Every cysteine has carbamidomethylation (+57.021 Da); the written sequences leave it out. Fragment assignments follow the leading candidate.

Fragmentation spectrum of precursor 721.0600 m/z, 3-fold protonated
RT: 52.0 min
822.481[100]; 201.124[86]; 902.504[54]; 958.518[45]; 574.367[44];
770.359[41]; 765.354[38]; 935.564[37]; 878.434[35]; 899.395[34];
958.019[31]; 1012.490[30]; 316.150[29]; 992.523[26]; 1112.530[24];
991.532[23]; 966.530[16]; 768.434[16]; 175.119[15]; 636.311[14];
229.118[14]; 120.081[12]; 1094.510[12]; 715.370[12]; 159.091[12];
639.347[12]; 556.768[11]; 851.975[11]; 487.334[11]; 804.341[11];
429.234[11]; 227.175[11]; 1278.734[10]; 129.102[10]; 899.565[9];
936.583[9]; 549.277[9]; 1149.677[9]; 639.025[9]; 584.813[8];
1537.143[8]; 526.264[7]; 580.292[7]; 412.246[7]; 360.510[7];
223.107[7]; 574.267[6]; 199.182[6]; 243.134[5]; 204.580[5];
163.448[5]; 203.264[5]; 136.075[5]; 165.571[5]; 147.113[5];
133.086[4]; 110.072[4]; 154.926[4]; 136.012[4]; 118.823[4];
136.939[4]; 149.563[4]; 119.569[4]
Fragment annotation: 175.119 y1+ +R, 487.334 y4+ +ALK, 574.367 y5+ +S, 822.481 y7+ +TF, 935.564 y8+ +L, 1278.734 y11+ +ETL, 851.975 y15++, 902.504 y16++ +T, 966.530 y17++ +Q, 229.118 b2+ +DL, 1112.530 b10+, 556.768 b10++, 958.019 y17-NH3++, 765.354 b7-H2O+, 1094.510 b10-H2O+, 201.124 a2+, 199.182 int(LL-CO), 227.175 int(LL), 110.072 immonium H, 120.081 immonium F, 958.518 y17-NH3++ isotope
Call: DLQTSTHVETLLTFSALKR at M+1 - fairly high, 90%
Modified residues: none
Elemental formula: C95H158N26O31
Explained intensity: 55%
Backbone bonds with an ion: 10 of 18
Precursor neutral mass: 2160.158 Da (M+1 peak)
Order not fixed by the main ion series: D1-L2, S5-V8, E9-T10, T13-F14, A16-K18

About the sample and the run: In terms of species, the sample is from Homo sapiens. For digestion, trypsin was used. How were the ions fragmented? By HCD.